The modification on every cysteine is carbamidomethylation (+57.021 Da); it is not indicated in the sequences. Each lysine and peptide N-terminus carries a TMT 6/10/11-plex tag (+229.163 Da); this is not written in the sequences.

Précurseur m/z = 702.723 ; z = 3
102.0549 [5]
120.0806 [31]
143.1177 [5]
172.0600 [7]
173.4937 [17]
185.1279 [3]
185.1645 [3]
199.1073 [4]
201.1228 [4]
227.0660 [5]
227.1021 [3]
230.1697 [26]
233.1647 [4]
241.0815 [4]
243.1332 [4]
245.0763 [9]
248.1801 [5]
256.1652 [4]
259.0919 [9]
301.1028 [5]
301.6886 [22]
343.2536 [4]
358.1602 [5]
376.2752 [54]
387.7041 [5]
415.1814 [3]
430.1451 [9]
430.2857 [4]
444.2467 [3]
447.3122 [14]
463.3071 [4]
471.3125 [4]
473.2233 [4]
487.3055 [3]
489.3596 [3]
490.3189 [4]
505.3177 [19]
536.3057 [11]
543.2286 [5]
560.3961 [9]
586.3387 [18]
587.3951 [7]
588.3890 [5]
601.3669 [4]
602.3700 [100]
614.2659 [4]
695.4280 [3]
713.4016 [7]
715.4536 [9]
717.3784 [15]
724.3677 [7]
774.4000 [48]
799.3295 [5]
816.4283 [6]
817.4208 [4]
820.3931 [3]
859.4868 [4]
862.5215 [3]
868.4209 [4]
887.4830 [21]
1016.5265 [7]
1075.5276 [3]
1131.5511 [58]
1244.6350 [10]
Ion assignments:
y(1)+ +K	376.2752
y(2)+ +E	505.3177
y(3)+ +P	602.3700
y(3)++	301.6886
y(4)+ +I	715.4536
y(5)+ +F	862.5215
b(1)+ +L	343.2536
b(2)+ +Q	471.3125
b(3)+ +D	586.3387
b(4)+ +M	717.3784
b(5)+ +G	774.4000
b(6)+ +L	887.4830
b(7)+ +E	1016.5265
b(8)+ +D	1131.5511
b(9)+ +L	1244.6350
y(2)-H2O+	487.3055
a(6)+	859.4868
int PE-CO	199.1073
int ED-H2O	227.0660
int PE	227.1021
int LE	243.1332
int ED	245.0763
int LED	358.1602
int GLED	415.1814
E immonium	102.0549
F immonium	120.0806
tag ion	230.1697
Best candidate: LQDMGLEDLFIPEK
Confidence in the match: very high, 99%
Molecular formula: C90[13C]8H158N18[15N]2O28S
Theoretical neutral mass: 2105.1484 Da
Cleavages seen: 13 of 13
Neutral mass: 2105.147 Da

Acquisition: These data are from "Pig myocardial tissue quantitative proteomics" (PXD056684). The analysed material came from Sus scrofa domesticus. Recorded for this sample: strain: Large White; material: myocardial tissue. Protein cleavage by trypsin. Recorded with HCD fragmentation (instrument: Orbitrap Fusion).